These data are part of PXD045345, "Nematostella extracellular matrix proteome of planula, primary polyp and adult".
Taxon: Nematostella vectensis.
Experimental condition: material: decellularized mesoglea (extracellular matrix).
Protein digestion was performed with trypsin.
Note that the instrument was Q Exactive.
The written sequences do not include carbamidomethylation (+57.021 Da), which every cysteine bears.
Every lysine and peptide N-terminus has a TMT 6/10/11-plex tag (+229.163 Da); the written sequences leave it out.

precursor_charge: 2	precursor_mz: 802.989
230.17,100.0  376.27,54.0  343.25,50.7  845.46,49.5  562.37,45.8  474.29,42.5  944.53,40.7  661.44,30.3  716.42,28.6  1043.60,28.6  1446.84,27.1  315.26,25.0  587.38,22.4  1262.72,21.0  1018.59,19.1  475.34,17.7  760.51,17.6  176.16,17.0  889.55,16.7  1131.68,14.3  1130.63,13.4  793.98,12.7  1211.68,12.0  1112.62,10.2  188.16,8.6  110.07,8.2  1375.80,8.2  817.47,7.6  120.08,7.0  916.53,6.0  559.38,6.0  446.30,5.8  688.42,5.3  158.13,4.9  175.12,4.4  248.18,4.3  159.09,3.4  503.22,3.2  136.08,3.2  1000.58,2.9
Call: LMLEEVVSVK, probability 99%
Modified residues: only the fixed ones; Theoretical neutral mass: 1603.9625 Da; Share of listed intensity explained: 88%; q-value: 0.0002; Protein match: AAA+ ATPase domain-containing protein (NEMVEDRAFT_v1g135061, A7SWB3); Position in protein: 69-78; Organism: Nematostella vectensis; Neutral mass: 1603.963 Da
Fragment matches: 230.17 [tag ion], 376.27 [y1+], 343.25 [b1+], 845.46 [b5+], 562.37 [y3+], 474.29 [b2+], 944.53 [b6+], 661.44 [y4+], 716.42 [b4+], 1043.60 [b7+], 315.26 [a1+], 587.38 [b3+], 1262.72 [y9+], 1018.59 [y7+], 475.34 [y2+], 760.51 [y5+], 889.55 [y6+], 1131.68 [y8+], 1130.63 [b8+], 793.98 [parent-H2O++], 1211.68 [b9-H2O+], 1112.62 [b8-H2O+], 817.47 [a5+], 916.53 [a6+], 559.38 [a3+], 446.30 [a2+], 688.42 [a4+], 503.22 [int(MLEE)], 1000.58 [y7-H2O+]